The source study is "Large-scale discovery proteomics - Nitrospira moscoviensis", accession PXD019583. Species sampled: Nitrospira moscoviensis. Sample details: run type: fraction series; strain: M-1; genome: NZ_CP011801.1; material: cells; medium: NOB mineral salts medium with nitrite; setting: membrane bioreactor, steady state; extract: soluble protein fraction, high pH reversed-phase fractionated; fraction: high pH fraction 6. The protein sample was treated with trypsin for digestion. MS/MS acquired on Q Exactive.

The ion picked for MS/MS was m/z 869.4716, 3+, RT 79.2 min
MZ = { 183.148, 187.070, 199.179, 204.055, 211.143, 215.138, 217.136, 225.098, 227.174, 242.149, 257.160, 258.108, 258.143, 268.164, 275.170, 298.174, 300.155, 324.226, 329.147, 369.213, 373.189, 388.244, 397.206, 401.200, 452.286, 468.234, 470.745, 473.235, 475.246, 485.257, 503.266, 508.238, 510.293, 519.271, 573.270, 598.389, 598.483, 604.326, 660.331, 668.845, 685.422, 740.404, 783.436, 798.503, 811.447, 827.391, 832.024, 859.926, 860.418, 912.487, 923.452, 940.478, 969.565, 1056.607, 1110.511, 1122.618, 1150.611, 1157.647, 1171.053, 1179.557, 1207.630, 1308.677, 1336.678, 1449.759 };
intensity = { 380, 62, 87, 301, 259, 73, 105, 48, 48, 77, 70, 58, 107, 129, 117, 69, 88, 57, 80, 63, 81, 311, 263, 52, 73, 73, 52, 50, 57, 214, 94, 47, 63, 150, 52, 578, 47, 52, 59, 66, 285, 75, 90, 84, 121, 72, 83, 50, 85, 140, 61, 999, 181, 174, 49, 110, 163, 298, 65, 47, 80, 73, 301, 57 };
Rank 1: ILDRNQAEPIGEITSGNLSPLLQK (0.99)
Modified residues: none | Formula: C113H192N32O38 | Intensity explained: 75% | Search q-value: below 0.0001 | Neutral mass: 2605.393 Da | Order taken from the database: D3-Q6, G16-N17, P20-L22, Q23-K24
Assigned peaks: int PI-CO (183.15), int GE (187.07), a2 (199.18), int PI (211.14), int IT (215.14), b2 (227.17), int LQ (242.15), y2-H2O (257.16), y2-NH3 (258.14), int PIG (268.16), y2 (275.17), int LSP (298.17), int IGE (300.16), int PLL (324.23), int QAE (329.15), int EPIG (397.21), int GEIT (401.20), int PLLQ (452.29), b8++ (470.75), int PIGEI (510.29), b9++ (519.27), y5 (598.39), b11++ (604.33), b12-NH3++ (660.33), b12++ (668.85), y6 (685.42), b6 (740.40), y7 (798.50), b7 (811.45), a8 (912.49), b8-NH3 (923.45), b8 (940.48), y9 (969.57), y10 (1056.61), a10 (1122.62), b10 (1150.61), y11 (1157.65), b11 (1207.63), a12 (1308.68), b12 (1336.68), b13 (1449.76)